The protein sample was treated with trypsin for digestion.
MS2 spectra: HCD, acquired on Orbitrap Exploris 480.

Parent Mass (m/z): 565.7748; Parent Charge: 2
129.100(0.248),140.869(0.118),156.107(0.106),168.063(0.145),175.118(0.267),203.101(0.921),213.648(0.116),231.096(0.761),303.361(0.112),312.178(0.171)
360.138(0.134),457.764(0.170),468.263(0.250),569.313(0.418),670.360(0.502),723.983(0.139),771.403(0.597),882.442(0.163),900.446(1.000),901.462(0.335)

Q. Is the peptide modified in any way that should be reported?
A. No, none to report.

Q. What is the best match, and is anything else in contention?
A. TEETTTGVHR (very strong)

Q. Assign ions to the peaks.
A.
900.446: y8
203.101: a2
231.096: b2
771.403: y7
670.360: y6
569.313: y5
175.118: y1
468.263: y4
312.178: y2
882.442: y8-H2O
360.138: b3